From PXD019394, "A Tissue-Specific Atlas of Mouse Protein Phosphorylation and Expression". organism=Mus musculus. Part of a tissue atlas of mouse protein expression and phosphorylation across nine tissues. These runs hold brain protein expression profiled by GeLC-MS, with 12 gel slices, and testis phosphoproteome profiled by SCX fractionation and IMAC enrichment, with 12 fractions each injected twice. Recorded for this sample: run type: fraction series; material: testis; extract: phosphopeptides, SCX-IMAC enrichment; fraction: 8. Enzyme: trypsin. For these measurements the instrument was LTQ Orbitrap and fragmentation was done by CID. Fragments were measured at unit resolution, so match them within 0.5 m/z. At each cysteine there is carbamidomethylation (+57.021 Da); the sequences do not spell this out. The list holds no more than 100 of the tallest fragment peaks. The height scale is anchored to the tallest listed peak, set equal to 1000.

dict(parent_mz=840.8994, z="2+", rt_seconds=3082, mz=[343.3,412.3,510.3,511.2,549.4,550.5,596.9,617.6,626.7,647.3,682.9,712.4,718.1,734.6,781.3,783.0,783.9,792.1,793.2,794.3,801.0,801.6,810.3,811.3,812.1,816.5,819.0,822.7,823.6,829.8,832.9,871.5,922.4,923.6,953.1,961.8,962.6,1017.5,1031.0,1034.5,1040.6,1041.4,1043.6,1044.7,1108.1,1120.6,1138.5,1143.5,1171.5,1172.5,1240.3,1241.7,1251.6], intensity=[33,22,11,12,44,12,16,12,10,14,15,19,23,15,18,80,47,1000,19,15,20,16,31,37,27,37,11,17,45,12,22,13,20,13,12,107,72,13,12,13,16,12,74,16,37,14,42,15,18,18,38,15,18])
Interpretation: NMALLSQLYHS[Phospho]PAR 0.99
Elemental formula: C70H114N21O23PS
Mass error: -0.7 ppm
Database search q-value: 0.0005
From protein: ELAV-like protein 1 (Elavl1, P70372)
Organism: Mus musculus
Order taken from the database: N1-L5, S6-L8, Y9-S11, P12-R14
Peak labels: 343.3 -> y3; 549.4 -> y5-H3PO4; 550.5 -> y5-H3PO4 isotope; 712.4 -> y6-H3PO4; 792.1 -> p-H3PO4 2+; 810.3 -> y6; 1138.5 -> y9